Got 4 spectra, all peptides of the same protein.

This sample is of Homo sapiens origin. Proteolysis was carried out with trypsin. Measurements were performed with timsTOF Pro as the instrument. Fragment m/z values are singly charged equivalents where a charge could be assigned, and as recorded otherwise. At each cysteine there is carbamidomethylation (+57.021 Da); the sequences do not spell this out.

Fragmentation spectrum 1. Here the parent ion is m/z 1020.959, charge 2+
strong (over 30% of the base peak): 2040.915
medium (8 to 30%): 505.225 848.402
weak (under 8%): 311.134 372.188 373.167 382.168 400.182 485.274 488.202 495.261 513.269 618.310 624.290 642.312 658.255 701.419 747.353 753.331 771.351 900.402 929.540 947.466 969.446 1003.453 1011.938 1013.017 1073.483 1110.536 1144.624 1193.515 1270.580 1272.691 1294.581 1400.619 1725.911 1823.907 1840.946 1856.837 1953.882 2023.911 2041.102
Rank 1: SPSGALEECYVTEIDQDK
Confidence: 0.99
Peak labels:
  505.225 y(4)
  618.310 y(5)
  747.353 y(6)
  848.402 y(7)
  947.466 y(8)
  1110.536 y(9)
  1270.580 y(10)
  1856.837 y(16)
  1953.882 y(17)
  400.182 b(5)
  513.269 b(6)
  642.312 b(7)
  771.351 b(8)
  1193.515 b(11)
  1294.581 b(12)
  372.188 y(3)-18
  488.202 y(4)-17
  311.134 b(4)-18
  382.168 b(5)-18
  495.261 b(6)-18
  485.274 a(6)
  2040.915 prec

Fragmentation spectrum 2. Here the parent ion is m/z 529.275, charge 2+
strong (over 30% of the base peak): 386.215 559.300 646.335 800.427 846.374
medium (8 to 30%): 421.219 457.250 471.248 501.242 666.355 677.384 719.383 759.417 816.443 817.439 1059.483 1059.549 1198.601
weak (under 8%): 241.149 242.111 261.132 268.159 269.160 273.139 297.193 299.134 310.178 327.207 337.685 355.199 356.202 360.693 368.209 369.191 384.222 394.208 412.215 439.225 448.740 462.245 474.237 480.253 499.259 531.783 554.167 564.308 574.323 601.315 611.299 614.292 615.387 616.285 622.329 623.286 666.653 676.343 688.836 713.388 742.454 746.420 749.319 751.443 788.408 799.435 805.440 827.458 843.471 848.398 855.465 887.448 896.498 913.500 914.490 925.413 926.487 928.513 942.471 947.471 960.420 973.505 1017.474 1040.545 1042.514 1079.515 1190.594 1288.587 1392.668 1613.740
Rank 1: SGPGLSPGMVR
Confidence: 0.99
Peak labels:
  462.245 y(4)
  559.300 y(5)
  646.335 y(6)
  759.417 y(7)
  816.443 y(8)
  913.500 y(9)
  457.250 y(9)^2+
  242.111 b(3)
  299.134 b(4)
  412.215 b(5)
  499.259 b(6)
  448.740 y(9)-17^2+
  394.208 b(5)-18
  384.222 a(5)
  355.199 PGLS internal

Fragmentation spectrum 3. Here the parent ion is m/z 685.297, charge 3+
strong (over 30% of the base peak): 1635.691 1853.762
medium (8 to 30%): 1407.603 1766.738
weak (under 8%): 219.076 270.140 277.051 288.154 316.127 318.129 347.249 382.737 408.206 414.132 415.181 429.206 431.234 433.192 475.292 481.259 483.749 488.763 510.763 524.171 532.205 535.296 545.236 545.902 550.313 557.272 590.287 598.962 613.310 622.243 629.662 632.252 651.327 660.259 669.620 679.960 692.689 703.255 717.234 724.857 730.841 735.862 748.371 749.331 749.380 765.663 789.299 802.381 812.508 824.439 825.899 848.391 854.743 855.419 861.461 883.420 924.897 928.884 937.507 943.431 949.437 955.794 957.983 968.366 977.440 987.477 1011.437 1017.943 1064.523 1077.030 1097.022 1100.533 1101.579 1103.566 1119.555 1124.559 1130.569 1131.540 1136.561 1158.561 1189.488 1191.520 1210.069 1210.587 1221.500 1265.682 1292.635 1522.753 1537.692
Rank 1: SISMPMWDEEEDEEAKK
Confidence: 0.98
Peak labels:
  475.292 y(4)
  848.391 y(7)
  977.440 y(8)
  1221.500 y(10)
  1407.603 y(11)
  1635.691 y(13)
  1766.738 y(14)
  1853.762 y(15)
  288.154 b(3)
  545.236 y(9)-17^2+
  270.140 b(3)-18
  318.129 MW internal
  415.181 PMW internal

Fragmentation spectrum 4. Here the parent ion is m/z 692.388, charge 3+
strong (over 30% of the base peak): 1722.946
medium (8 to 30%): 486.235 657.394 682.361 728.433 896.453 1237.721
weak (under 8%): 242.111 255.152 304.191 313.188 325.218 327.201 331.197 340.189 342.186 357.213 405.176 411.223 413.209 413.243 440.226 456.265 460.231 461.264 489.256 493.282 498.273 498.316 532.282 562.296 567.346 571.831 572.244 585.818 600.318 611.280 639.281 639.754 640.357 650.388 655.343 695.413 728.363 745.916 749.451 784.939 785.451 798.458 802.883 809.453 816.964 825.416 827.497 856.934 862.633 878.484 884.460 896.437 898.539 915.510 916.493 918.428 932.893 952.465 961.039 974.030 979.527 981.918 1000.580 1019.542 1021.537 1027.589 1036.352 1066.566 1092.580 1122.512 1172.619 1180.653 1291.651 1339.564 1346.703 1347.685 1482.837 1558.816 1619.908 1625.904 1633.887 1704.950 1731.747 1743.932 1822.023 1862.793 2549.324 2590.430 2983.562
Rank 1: GVPVPGSPFPLEAVAPTKPSK
Confidence: 0.99
Peak labels:
  331.197 y(3)
  657.394 y(6)
  728.433 y(7)
  827.497 y(8)
  898.539 y(9)
  1027.589 y(10)
  1237.721 y(12)
  784.939 y(15)^2+
  1625.904 y(16)
  1722.946 y(17)
  1822.023 y(18)
  640.357 y(19)^3+
  313.188 y(3)-18
  1704.950 y(17)-18
  1000.580 y(20)-18^2+
  340.189 PLE internal
  411.223 PLEA internal
  413.243 LEAV internal
  486.235 PGSPF internal
  655.343 PFPLEA internal

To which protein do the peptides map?
Filamin-A (FLNA, P21333).